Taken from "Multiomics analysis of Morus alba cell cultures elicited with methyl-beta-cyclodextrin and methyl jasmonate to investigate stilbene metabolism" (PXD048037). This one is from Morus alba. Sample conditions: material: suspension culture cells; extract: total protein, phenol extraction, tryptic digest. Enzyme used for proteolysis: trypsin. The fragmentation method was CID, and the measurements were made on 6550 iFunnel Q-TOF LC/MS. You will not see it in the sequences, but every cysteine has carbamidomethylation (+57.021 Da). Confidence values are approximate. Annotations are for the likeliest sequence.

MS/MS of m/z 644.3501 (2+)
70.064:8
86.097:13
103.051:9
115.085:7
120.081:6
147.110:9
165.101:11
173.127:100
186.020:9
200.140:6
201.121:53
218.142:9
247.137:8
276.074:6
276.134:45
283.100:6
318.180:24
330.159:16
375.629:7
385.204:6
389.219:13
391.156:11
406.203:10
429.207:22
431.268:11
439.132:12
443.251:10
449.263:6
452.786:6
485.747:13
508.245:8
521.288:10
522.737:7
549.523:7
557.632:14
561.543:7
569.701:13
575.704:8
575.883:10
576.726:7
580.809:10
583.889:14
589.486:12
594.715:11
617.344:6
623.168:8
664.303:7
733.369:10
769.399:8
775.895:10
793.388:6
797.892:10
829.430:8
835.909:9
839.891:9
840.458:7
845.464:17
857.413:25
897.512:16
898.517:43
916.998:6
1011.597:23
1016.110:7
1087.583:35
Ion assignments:
m/z 147.110: y1+ +K
m/z 617.344: y5+
m/z 845.464: y7+ +LD
m/z 1087.583: y9+ +EI
m/z 201.121: b2+ +TV
m/z 330.159: b3+ +E
m/z 443.251: b4+ +I
m/z 173.127: a2+
m/z 86.097: imm. L/I
Match: TVEILDELVEK
Conf.: medium
Observed mass: 1286.686 Da